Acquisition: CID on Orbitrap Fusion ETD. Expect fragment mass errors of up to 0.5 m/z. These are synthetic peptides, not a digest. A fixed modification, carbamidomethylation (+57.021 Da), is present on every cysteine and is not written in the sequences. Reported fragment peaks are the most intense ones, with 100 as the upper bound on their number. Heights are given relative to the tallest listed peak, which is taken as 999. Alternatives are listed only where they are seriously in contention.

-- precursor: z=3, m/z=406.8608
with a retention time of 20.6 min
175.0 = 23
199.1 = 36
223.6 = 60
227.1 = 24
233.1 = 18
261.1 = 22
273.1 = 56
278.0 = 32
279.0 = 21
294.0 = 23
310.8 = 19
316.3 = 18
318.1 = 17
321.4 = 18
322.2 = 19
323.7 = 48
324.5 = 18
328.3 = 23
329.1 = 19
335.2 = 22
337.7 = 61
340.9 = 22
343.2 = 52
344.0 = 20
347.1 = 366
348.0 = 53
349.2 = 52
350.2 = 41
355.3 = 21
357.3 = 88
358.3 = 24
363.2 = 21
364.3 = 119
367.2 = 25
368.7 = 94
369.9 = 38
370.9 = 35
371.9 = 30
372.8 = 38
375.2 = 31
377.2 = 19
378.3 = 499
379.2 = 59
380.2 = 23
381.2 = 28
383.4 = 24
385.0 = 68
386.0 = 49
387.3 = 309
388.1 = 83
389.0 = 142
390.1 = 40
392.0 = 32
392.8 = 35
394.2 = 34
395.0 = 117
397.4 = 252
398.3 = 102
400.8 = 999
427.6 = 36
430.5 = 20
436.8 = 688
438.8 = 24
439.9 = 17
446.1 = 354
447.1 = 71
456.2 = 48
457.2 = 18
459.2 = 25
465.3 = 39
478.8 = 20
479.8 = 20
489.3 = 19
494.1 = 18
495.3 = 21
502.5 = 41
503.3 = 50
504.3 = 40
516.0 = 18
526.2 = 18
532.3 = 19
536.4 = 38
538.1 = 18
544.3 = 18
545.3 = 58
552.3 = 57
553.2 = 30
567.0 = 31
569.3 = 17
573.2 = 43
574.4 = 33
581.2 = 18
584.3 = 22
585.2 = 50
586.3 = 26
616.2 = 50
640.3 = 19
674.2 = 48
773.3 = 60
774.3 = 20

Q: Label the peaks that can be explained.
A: 175.0 [y1], 347.1 [y3], 446.1 [y4], 573.2 [b5], 674.2 [b6], 773.3 [b7], 387.3 [b7++], 436.8 [b8++], 378.3 [b7-H2O++], 400.8 [p-H2O+++], 447.1 [y4 isotope]

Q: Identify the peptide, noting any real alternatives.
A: {"HFCGATVVGDR": "99%"}

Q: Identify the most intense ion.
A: The ion p-H2O+++ accounts for m/z 400.8: the whole peptide after loss of water.

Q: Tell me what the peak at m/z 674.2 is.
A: m/z 674.2 is labelled b6, which refers to the first 6 residues (HFCGAT), charge 1+.

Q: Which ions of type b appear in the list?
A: b5, b6, b7 and b8.

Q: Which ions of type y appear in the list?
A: y1, y3 and y4.